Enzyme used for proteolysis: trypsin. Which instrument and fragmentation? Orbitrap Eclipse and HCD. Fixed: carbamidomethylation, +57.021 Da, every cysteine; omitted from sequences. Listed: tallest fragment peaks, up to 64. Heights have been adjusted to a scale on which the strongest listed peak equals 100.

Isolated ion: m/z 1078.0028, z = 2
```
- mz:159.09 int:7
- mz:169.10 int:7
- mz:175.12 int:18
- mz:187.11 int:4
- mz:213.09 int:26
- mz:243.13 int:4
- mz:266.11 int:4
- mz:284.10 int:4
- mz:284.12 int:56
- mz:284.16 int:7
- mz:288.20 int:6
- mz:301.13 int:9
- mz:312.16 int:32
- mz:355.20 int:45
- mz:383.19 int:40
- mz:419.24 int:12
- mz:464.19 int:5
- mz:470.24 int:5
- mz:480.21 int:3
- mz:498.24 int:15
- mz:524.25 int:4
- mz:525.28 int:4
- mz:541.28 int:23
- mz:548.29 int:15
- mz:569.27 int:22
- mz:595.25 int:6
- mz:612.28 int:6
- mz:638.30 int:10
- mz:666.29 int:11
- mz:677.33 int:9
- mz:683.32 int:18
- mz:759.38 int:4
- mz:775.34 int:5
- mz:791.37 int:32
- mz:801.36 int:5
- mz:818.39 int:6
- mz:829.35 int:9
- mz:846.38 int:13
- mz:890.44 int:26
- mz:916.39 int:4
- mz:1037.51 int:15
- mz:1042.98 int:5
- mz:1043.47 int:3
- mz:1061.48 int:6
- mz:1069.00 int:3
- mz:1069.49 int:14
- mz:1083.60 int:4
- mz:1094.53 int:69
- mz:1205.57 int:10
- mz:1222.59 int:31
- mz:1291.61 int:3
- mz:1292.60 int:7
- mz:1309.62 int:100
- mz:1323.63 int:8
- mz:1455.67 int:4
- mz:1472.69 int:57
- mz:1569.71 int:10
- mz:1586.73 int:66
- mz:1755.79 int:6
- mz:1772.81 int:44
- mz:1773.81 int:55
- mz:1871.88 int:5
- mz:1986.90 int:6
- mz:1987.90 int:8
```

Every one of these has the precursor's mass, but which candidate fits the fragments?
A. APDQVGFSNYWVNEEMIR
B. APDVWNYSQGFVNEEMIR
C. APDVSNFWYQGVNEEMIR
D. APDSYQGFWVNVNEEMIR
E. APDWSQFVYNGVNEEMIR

Selected: B, APDVWNYSQGFVNEEMIR. The matched b and y ions number 11 for A, 23 for B, 13 for C, 11 for D and 12 for E.

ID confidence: almost certain
Peak assignments:
* 159.09 = imm(W)
* 169.10 = b2
* 175.12 = y1
* 213.09 = PD internal
* 266.11 = b3-18
* 284.12 = b3
* 288.20 = y2
* 301.13 = WN internal
* 312.16 = PDV internal
* 355.20 = a4
* 383.19 = b4
* 419.24 = y3
* 464.19 = WNY internal
* 498.24 = PDVW internal
* 541.28 = a5
* 548.29 = y4
* 569.27 = b5
* 612.28 = PDVWN internal
* 666.29 = b6-17
* 677.33 = y5
* 683.32 = b6
* 775.34 = PDVWNY internal
* 791.37 = y6
* 818.39 = a7
* 829.35 = b7-17
* 846.38 = b7
* 890.44 = y7
* 916.39 = b8-17
* 1037.51 = y8
* 1061.48 = b9
* 1069.00 = parent-18(2+)
* 1069.49 = parent-17(2+)
* 1094.53 = y9
* 1205.57 = y10-17
* 1222.59 = y10
* 1291.61 = y11-18
* 1292.60 = y11-17
* 1309.62 = y11
* 1455.67 = y12-17
* 1472.69 = y12
* 1569.71 = y13-17
* 1586.73 = y13
* 1755.79 = y14-17
* 1772.81 = y14
* 1773.81 = y14 iso1
* 1871.88 = y15
* 1986.90 = y16
* 1987.90 = y16 iso1